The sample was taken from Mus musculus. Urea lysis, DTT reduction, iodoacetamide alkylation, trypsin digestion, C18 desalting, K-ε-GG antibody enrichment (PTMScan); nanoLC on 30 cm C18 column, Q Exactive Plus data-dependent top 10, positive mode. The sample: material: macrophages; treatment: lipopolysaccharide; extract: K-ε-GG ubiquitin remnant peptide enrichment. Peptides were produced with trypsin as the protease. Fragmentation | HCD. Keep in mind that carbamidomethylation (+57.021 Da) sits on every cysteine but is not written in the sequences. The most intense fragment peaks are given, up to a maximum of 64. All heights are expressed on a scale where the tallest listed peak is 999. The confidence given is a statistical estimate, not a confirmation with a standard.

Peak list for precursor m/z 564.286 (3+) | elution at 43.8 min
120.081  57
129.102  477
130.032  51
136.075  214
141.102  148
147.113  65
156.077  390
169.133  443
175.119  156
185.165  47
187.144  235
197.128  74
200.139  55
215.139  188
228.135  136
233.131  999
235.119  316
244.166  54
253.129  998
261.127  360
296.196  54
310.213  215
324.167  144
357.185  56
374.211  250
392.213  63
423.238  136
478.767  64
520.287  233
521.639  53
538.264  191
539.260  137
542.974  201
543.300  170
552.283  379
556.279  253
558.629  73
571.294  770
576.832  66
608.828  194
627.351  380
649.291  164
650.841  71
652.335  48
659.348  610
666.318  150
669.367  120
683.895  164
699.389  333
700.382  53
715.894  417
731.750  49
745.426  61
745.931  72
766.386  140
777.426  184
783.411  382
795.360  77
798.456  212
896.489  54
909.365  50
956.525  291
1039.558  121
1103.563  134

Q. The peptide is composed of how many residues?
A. Number of residues: 14.

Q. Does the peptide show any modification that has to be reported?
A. Yes. Present: a diglycine remnant of ubiquitin on K1.

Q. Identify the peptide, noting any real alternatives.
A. K[GG]NAQLNIEQDVAPH - very strong

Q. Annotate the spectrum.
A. y2 253.129, y1 156.077, b6 783.411, y2-H2O 235.119, b4 556.279, y5 538.264, y6-NH3 649.291, y6 666.318, y3 324.167, b6-NH3 766.386, b4-NH3 539.260, y4 423.238, b5 669.367, y7 795.360, b6++ 392.213, b2 357.185, b7 896.489, b5-NH3 652.335
Probably mixed in: M[Oxidation]LITIM[Oxidation]GTVKPNANR, charge 3, m/z 564.31; its peaks: y1 175.119, b2 261.127, b3 374.211, y5 571.294, y6 699.389, y7 798.456, y9 956.525, y10 1103.563